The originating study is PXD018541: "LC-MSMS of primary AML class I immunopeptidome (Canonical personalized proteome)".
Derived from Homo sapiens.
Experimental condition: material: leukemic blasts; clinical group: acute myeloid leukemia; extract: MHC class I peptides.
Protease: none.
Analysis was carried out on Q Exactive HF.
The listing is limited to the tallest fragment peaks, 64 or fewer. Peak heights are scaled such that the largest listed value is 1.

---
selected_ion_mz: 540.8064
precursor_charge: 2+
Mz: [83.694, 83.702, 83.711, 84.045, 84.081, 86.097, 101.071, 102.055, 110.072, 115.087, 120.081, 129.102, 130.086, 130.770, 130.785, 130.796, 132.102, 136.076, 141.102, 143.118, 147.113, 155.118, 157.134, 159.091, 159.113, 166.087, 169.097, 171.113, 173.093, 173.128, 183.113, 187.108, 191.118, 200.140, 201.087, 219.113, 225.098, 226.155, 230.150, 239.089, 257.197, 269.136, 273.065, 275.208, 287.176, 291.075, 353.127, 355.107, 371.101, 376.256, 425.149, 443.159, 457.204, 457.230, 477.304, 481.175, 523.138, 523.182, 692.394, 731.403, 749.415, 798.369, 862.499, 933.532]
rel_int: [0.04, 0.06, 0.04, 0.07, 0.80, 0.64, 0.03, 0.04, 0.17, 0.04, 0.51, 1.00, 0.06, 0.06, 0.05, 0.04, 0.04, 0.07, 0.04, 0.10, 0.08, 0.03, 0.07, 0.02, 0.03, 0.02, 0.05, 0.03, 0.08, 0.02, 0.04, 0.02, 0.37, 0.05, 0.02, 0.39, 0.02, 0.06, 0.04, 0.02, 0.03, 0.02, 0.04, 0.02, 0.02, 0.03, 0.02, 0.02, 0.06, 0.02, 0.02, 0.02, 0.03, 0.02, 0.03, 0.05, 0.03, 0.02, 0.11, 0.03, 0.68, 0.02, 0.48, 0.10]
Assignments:
  147.113 y(1)
  275.208 y(2)
  376.256 y(3)
  477.304 y(4)
  692.394 y(6)
  749.415 y(7)
  862.499 y(8)
  933.532 y(9)
  219.113 b(2)
  129.102 y(1)-H2O
  130.086 y(1)-NH3
  257.197 y(2)-H2O
  731.403 y(7)-H2O
  191.118 a(2)
  143.118 internal IG-CO
  171.113 internal IG
  230.150 internal TK
  84.045 immonium Q-NH3
  84.081 immonium K-NH3
  86.097 immonium L/I
  101.071 immonium Q
  120.081 immonium F
Sequence: FAIGSQTTKK
Confidence: 99%
Mods: none
Theoretical neutral mass: 1079.5975 Da
Bond coverage: 8 of 9
Protein's organism: Homo sapiens
Precursor neutral mass: 1079.598 Da